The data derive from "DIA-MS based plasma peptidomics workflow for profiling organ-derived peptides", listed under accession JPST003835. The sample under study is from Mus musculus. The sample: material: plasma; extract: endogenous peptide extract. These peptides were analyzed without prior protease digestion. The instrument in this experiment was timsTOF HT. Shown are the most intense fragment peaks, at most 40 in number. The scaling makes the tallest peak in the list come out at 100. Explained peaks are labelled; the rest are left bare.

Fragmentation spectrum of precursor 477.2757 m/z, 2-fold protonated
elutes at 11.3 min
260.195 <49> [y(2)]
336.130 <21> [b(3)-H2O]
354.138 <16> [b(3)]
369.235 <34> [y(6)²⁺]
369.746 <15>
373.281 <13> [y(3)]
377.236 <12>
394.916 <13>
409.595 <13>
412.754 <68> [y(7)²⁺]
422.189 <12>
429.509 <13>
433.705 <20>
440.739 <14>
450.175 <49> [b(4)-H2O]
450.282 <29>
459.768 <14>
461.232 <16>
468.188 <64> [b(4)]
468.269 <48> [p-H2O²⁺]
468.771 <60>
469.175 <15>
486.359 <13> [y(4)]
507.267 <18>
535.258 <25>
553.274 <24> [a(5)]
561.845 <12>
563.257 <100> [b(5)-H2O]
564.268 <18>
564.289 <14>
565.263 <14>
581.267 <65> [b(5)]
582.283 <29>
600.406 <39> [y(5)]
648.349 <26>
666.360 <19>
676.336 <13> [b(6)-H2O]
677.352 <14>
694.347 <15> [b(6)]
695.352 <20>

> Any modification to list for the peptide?
No modifications to list.

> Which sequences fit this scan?
ESHNIILK
Chance of being right: 99%